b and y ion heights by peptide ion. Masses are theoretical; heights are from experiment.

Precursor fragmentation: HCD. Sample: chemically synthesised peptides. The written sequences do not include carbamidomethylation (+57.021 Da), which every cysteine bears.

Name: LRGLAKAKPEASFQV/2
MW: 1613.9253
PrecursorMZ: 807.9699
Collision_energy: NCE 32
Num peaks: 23
246.145 135 y2
270.192 102 b2
393.213 34 y3
419.785 68 b8^2
440.298 51 b4
468.311 34 b9^2
511.335 68 b5
532.832 85 b10^2
568.351 339 b11^2
611.867 305 b12^2
639.430 203 b6
685.401 728 b13^2
710.467 186 b7
749.430 999 b14^2
777.378 339 y7
838.562 898 b8
905.473 85 y8
1064.657 119 b10
1135.695 68 b11
1175.642 34 y11
1222.727 51 b12
1345.747 34 y13
1369.795 68 b13

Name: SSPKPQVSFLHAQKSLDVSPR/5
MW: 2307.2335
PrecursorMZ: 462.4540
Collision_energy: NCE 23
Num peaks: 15
175.071 289 b2
359.204 39 y3
413.226 39 y11^3
458.272 66 y4
528.955 39 y14^3
550.807 53 y10^2
561.977 13 y15^3
573.299 39 y5
619.336 39 y11^2
625.330 13 b6
637.015 999 y17^3
679.713 13 y18^3
792.928 26 y14^2
842.462 53 y15^2
906.492 13 y16^2

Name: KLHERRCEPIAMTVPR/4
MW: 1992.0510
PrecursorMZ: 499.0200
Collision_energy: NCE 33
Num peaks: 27
127.087 80 b3^3
136.589 30 y2^2
175.119 709 y1
186.124 40 y3^2
242.186 40 b2
272.172 889 y2
302.168 20 y5^2
370.526 120 b8^3
371.240 310 y3
402.877 240 b9^3
440.572 50 b10^3
464.251 50 b11^3
472.288 999 y4
490.764 70 b7^2
508.288 40 b4
555.285 270 b8^2
584.631 50 y14^3
587.291 50 y10^2
603.328 350 y5
603.812 220 b9^2
622.326 80 y15^3
660.354 290 b10^2
674.365 330 y6
695.872 420 b11^2
761.393 80 b12^2
811.916 30 b13^2
884.502 20 y8

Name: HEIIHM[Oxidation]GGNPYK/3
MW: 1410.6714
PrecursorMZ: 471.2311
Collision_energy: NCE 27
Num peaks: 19
147.113 158 y1
267.109 105 b2
315.672 368 b5^2
380.193 79 b3
389.189 131 b6^2
391.679 53 y7^2
407.229 79 y3
460.208 105 y8^2
493.277 263 b4
503.232 999 b9^2
516.750 26 y9^2
551.759 105 b10^2
573.292 79 y10^2
630.336 53 b5
633.290 26 b11^2
635.315 237 y6
637.814 131 y11^2
782.350 158 y7
1005.457 53 b9

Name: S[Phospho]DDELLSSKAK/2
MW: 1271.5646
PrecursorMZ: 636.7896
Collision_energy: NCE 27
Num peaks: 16
218.150 180 y2
283.033 40 b2
346.245 60 y3
398.060 80 b3
433.277 190 y4
438.263 110 y8^2
495.777 300 y9^2
520.309 999 y5
527.102 170 b4
553.290 150 y10^2
633.393 979 y6
640.186 100 b5
746.477 559 y7
875.520 430 y8
990.547 90 y9
1126.466 40 b10

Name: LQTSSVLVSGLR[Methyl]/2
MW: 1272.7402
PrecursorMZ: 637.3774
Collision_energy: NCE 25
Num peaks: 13
189.135 20 y1
242.150 579 b2
343.198 150 b3
359.240 30 y3
446.272 220 y4
545.341 170 y5
580.835 30 y11^2
616.330 50 b6
658.425 639 y6
757.493 200 y7
844.525 220 y8
931.557 310 y9
1032.605 999 y10

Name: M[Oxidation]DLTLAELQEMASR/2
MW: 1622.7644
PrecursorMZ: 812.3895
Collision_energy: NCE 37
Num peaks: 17
175.119 260 y1
262.151 110 y2
263.070 889 b2
333.188 130 y3
376.154 609 b3
464.229 250 y4
477.201 120 b4
482.232 40 y8^2
593.271 180 y5
721.330 220 y6
834.414 440 y7
963.456 519 y8
1034.494 999 y9
1147.578 669 y10
1248.625 629 y11
1361.709 110 y12
1476.736 50 y13